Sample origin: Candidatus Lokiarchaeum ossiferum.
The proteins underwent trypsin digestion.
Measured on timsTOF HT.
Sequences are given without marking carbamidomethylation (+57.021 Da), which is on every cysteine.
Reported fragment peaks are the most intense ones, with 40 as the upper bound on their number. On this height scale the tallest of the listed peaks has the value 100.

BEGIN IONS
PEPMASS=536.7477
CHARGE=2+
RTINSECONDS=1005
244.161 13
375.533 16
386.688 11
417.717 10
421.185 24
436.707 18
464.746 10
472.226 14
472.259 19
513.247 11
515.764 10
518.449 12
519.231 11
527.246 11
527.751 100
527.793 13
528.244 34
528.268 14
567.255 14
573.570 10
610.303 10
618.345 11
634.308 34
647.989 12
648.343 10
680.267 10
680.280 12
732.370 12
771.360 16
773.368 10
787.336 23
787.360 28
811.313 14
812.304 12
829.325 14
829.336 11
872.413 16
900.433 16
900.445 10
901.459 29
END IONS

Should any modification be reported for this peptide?
No, there is none to report.

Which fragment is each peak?
527.751 precursor-H2O++, 634.308 y5+, 528.244 precursor-NH3++, 421.185 b4-H2O+, 436.707 y7++, 771.360 y6+, 872.413 y7+, 472.226 y8++, 567.255 b5+, 811.313 b7-H2O+, 244.161 y2+, 680.280 b6-H2O+, 812.304 b7-NH3+, 829.336 b7+

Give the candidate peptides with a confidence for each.
EATHQMMPK - confident, 99%